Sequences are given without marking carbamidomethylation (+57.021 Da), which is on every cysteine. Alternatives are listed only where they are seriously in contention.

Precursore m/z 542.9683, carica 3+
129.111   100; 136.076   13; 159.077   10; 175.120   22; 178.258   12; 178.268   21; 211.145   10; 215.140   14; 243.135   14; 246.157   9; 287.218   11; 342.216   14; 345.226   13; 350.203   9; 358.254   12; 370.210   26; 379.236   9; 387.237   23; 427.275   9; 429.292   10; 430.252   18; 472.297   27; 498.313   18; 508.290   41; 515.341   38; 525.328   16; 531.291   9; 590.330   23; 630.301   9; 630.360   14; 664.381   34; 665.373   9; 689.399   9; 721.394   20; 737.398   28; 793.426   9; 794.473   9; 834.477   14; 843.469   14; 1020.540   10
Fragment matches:
508.29 y4
664.38 y6
590.33 y5-NH3
175.12 y1
721.39 b8
834.48 b9
136.08 imm Y
345.23 y3
1020.54 b11
211.15 b2
793.43 y7
379.24 b4
246.16 y2
Rank 1: LPPAIGGDLEGVYVAR
Reliability: 0.99
Alternative assignments: none found
PTMs: none
Theoretical neutral mass: 1625.8777 Da
Matched intensity: 31%
Backbone bonds with an ion: 10 of 15
From protein: Probable ferredoxin reductase protein (RHE_CH01347, Q2KAI5)
Observed mass: 1625.883 Da

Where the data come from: Origin (species): Rhizobium etli CFN 42. Conditions of this sample: strain: CFN42; material: bacteroids from root nodules; setting: symbiosis with Phaseolus vulgaris; time: 18 days post-inoculation. Proteins were digested with trypsin. Spectra were acquired by HCD fragmentation; the instrument was LTQ.